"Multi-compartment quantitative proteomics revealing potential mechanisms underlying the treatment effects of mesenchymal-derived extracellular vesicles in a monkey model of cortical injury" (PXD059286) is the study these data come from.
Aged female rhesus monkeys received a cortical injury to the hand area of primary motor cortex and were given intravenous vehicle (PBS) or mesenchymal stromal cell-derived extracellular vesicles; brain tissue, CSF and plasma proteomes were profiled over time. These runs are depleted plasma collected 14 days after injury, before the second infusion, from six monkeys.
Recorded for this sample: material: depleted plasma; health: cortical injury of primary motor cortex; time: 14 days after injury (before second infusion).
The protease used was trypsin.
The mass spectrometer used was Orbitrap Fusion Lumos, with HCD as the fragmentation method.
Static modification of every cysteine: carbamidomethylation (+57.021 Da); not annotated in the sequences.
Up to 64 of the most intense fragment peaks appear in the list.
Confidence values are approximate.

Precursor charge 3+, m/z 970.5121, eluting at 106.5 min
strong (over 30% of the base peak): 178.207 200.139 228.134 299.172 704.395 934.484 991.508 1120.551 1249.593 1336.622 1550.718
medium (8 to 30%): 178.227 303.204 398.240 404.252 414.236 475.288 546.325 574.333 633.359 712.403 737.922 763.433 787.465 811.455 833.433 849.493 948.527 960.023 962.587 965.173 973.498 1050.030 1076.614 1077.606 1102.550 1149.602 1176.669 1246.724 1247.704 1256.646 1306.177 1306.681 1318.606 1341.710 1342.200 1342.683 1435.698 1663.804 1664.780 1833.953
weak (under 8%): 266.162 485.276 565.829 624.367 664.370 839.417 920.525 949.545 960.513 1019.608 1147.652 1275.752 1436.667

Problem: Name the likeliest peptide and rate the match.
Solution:
- NLAVSQVVHKAVLDVSEEGTEASAATGVK (confidence 0.99)

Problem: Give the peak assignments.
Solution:
y3 303.20
y4 404.25
y5 475.29
y6 546.33
y7 633.36
y8 704.40
y9 833.43
y10 934.48
y11 991.51
y12 1120.55
y13 1249.59
y14 1336.62
y15 1435.70
y16 1550.72
y17 1663.80
y21++ 1050.03
y25++ 1256.65
y26++ 1306.18
y27++ 1341.71
b2 228.13
b3 299.17
b4 398.24
b5 485.28
b7 712.40
b8 811.46
b9 948.53
b10 1076.61
b11 1147.65
b11++ 574.33
b12 1246.72
b14++ 737.92
b15++ 787.47
b18++ 960.02
y11-H2O 973.50
y12-H2O 1102.55
y14-H2O 1318.61
b11-NH3++ 565.83
a2 200.14
int(HK) 266.16
int(VSQV) 414.24
y26++ 13C 1306.68
y27++ 13C 1342.20

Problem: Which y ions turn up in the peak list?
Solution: y3, y4, y5, y6, y7, y8, y9, y10, y11, y12, y13, y14, y15, y16, y17, y21, y25, y26 and y27.

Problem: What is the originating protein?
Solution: Serpin domain-containing protein (EGK_18506, A0A5K1UMZ5), residues 376 to 404; it is shared, with other genes numbering 1.

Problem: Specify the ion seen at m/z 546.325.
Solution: Ion: y6. m/z: 546.325. Corresponds to the last 6 residues (AATGVK), charge 1+.

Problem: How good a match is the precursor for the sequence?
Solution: theoretical_mz=970.5120; error=+0.1 ppm.